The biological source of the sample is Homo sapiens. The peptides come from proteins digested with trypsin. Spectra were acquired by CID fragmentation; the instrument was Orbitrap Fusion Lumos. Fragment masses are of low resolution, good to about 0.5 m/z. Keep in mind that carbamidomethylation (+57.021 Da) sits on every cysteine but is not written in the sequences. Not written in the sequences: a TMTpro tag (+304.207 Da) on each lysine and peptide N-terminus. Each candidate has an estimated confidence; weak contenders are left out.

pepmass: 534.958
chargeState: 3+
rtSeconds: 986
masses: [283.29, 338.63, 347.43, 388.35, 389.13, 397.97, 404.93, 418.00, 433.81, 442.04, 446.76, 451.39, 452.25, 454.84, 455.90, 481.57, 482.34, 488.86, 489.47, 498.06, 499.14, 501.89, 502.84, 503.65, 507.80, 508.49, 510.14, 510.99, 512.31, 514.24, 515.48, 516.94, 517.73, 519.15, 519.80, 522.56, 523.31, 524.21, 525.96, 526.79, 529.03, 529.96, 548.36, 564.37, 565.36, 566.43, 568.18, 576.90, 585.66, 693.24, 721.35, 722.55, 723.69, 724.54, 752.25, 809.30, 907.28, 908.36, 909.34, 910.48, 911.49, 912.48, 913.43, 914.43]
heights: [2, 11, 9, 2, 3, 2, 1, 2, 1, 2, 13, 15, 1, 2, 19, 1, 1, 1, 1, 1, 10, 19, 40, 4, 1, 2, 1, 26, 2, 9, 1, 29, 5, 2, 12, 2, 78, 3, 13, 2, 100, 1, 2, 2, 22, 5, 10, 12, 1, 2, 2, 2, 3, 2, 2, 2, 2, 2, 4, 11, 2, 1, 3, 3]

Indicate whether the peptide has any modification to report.
No, nothing to report.

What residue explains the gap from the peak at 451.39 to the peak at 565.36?
The difference is 113.97, which corresponds to asparagine (N), residue mass 114.04.

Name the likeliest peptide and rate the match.
SSTGDGTQNK - 0.99

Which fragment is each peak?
{"y3++": 347.43, "b7-H2O++": 446.76, "y1": 451.39, "y1 iso1": 452.25, "b7++": 455.90, "b8-H2O++": 510.99, "b8++": 519.80, "prec-H2O+++": 529.03, "y2-NH3": 548.36, "y2": 565.36, "y2 iso1": 566.43, "b9++": 576.90, "b6": 809.30, "b7": 910.48, "b7 iso1": 911.49}